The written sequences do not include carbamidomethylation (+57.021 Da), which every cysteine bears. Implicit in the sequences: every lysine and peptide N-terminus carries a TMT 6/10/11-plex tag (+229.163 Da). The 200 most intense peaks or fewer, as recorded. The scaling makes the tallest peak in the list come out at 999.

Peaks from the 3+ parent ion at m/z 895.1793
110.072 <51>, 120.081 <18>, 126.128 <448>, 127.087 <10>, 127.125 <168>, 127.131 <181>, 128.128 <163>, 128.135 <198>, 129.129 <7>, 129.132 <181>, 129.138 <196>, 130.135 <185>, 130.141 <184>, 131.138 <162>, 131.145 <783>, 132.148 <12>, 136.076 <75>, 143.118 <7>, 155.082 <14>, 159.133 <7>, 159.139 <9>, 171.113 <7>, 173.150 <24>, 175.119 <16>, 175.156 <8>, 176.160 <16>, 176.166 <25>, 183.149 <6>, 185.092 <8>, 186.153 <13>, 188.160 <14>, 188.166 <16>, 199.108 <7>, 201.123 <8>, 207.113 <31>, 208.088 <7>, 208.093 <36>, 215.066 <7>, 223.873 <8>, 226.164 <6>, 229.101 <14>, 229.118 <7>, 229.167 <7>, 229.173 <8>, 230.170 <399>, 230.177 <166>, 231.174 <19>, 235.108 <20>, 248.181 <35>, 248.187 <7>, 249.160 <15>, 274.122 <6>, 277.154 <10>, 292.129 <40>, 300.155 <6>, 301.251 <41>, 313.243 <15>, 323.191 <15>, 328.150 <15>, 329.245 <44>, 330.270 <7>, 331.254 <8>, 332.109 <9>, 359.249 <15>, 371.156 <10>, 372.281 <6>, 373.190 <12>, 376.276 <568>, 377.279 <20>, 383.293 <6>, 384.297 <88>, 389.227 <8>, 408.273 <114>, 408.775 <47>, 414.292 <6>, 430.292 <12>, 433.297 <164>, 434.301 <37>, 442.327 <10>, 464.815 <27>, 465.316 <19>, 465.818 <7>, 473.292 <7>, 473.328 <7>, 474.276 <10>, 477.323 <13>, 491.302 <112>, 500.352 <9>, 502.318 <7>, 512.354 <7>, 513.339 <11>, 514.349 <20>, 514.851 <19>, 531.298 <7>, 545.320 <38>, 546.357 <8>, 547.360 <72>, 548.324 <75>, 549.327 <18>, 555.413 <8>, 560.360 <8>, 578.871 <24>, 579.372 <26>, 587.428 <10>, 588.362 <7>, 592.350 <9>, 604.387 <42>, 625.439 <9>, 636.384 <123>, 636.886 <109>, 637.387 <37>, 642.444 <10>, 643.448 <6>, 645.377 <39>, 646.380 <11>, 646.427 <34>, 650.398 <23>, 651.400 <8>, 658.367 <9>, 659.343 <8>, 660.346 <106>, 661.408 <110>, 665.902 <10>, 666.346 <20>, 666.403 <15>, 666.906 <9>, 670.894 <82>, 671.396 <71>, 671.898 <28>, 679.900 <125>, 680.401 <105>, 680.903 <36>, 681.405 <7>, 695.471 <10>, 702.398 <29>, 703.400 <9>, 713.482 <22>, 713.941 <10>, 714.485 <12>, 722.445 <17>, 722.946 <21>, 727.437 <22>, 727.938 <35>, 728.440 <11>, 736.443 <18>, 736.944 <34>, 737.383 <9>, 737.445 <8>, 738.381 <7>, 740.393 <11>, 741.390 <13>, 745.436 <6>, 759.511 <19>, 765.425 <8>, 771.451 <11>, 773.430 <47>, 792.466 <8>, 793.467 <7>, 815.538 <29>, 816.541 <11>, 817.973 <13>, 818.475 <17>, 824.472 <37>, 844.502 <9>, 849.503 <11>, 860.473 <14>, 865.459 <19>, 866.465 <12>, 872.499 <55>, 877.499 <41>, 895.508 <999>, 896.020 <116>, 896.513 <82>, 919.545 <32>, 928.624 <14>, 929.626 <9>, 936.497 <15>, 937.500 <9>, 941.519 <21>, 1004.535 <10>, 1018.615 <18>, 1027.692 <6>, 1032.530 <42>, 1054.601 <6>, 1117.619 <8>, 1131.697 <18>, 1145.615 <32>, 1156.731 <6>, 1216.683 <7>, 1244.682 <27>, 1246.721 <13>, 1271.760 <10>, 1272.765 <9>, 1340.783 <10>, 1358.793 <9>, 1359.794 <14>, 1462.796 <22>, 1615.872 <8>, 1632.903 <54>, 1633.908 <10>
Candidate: KLDIVEDSIYIAYGPN[Deamidated]GK
Estimated confidence: confident
Mods: deamidation on N16
Elemental formula: C115[13C]12H202N23[15N]3O36
Monoisotopic mass: 2682.5089 Da
Cleavages seen: 16 of 17
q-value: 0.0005
Protein match: RNA-binding protein 12 (RBM12, Q9NTZ6)
Position in protein: 452-469
Precursor neutral mass: 2682.516 Da
Stretches of unproven order: L2-D3
Annotated peaks: 131.145 tag reporter | 376.276 y1 | 126.128 tag reporter | 230.170 tag ion | 128.135 tag reporter | 129.138 tag reporter | 130.135 tag reporter | 130.141 tag reporter | 127.131 tag reporter | 129.132 tag reporter | 127.125 tag reporter | 433.297 y2 | 128.128 tag reporter | 131.138 tag reporter | 679.900 b8^2 | 636.384 b7^2 | 408.273 b3^2 | 636.886 b7^2 iso1 | 680.401 b8^2 iso1 | 670.894 b8-H2O^2 | 136.076 Y immonium | 548.324 y3 | 671.396 b8-H2O^2 iso1 | 408.775 b3^2 iso1 | 292.129 AYG internal | 645.377 y4 | 637.387 b7^2 iso2 | 434.301 y2 iso1 | 680.903 b8^2 iso2 | 727.938 b9-H2O^2 iso1 | 1145.615 b17-H2O^2 | 207.113 AY-CO internal | 702.398 y5 | 815.538 b3 | 671.898 b8-H2O^2 iso2 | 464.815 b4^2 | 579.372 b6^2 iso1 | 578.871 b6^2 | 727.437 b9-H2O^2 | 235.108 AY internal | 514.349 b5^2 | 377.279 y1 iso1 | 514.851 b5^2 iso1 | 465.316 b4^2 iso1 | 865.459 y6 | 231.174 tag ion iso1 | 736.443 b9^2 | 549.327 y3 iso1 | 818.475 b10^2 iso1 | 359.249 y1-NH3 | 249.160 IY-CO internal | 936.497 y7 | 323.191 y4^2 | 155.082 GP internal | 1359.794 b8 iso1 | 928.624 b4 | 817.973 b10^2 | 132.148 tag reporter iso1 | 866.465 y6 iso1 | 646.380 y4 iso1 | 816.541 b3 iso1 | 728.440 b9-H2O^2 iso2 | 277.154 IY internal | 1340.783 b8-H2O | 1271.760 b7 | 587.428 b1 | 127.087 GP-CO internal | 937.500 y7 iso1 | 1272.765 b7 iso1 | 332.109 EDS internal | 703.400 y5 iso1 | 929.626 b4 iso1 | 1358.793 b8 | 201.123 SI internal | 531.298 y3-NH3 | 681.405 b8^2 iso3 | 129.129 tag reporter | 229.118 LD internal | 465.818 b4^2 iso2 | 1027.692 b5 | 1156.731 b6

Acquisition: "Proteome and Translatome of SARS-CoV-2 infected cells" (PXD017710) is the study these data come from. Biological source: Homo sapiens. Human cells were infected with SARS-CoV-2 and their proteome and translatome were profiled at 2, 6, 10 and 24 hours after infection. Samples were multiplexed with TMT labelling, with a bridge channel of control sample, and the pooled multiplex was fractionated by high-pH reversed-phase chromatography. Sample details: run type: fraction series; material: cells; fraction: 5. Protein cleavage by trypsin. The measurements used Q Exactive HF as the mass spectrometer and HCD for fragmentation.